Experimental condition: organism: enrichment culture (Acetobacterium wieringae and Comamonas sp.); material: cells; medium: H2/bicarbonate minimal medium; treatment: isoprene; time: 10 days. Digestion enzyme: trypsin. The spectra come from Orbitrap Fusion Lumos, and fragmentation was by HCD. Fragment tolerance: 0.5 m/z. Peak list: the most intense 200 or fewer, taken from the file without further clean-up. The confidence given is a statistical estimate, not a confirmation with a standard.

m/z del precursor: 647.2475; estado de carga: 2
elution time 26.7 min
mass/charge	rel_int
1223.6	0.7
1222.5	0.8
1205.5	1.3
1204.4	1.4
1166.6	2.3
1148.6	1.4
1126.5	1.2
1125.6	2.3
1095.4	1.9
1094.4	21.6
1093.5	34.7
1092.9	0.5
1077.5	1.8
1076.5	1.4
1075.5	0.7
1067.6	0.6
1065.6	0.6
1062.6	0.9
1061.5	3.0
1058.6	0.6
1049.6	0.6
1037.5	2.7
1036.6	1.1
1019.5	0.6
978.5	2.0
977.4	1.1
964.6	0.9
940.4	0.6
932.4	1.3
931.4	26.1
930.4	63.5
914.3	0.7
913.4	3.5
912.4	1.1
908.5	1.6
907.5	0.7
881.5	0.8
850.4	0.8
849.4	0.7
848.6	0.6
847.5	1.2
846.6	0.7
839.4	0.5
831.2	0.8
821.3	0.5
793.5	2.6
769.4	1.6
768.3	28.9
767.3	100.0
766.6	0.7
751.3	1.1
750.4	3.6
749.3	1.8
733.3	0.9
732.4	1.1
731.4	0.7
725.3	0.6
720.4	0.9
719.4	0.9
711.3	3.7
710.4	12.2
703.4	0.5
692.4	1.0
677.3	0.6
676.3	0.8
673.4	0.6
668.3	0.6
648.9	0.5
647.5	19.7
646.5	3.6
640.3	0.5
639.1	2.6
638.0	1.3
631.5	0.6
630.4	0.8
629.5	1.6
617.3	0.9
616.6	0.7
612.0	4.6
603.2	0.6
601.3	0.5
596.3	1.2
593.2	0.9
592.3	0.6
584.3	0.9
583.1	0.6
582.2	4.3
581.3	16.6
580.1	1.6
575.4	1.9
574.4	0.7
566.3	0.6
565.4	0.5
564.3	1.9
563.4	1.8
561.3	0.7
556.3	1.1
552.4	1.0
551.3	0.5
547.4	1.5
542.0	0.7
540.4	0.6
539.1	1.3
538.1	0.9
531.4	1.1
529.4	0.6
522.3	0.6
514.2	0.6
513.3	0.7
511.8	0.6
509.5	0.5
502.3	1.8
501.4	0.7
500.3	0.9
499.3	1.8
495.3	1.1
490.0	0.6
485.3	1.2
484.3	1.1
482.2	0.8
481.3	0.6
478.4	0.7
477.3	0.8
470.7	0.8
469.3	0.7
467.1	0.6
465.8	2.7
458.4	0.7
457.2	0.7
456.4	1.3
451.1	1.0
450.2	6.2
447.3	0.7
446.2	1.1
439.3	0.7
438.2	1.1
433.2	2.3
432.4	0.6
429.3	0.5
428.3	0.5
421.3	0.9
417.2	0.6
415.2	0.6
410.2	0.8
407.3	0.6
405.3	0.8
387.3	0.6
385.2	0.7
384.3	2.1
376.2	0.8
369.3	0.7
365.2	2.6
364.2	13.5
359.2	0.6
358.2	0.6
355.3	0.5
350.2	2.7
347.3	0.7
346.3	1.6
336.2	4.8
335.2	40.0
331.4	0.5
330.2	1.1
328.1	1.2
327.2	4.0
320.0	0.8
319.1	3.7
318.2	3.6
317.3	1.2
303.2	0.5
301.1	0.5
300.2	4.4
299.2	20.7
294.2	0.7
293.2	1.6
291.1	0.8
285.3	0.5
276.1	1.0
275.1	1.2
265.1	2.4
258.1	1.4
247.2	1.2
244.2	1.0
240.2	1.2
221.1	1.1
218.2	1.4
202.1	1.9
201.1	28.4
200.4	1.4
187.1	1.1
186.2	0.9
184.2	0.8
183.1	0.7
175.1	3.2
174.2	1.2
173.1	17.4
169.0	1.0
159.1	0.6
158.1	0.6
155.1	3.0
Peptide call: AEYYGEMDC(+57.02)R
Confidence: secure
Other contenders: none in contention
PTMs: carbamidomethylation on C9 | Formula: C53H76N14O20S2 | Theoretical neutral mass: 1292.4802 Da | Error: +0.2 ppm | Intensity explained: 66% | Bond coverage: 9 of 9 | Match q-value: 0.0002 | Measured neutral mass: 1292.480 Da | Order not shown by the fragments: none
Fragment ions: 767.3 = y6; 930.4 = y7; 335.2 = y2; 1093.5 = y8; 768.3 = y6 M+1; 201.1 = b2; 931.4 = y7 M+1; 1094.4 = y8 M+1; 173.1 = a2; 581.3 = y4; 364.2 = b3; 710.4 = y5; 450.2 = y3; 612.0 = y9++; 582.2 = y4 M+1; 711.3 = y5 M+1; 318.2 = y2-NH3; 750.4 = y6-NH3; 913.4 = y7-NH3; 175.1 = y1; 465.8 = y7++; 365.2 = b3 M+1; 433.2 = y3-NH3; 384.3 = y6++; 751.3 = y6-NH3 M+1; 451.1 = y3 M+1; 914.3 = y7-NH3 M+1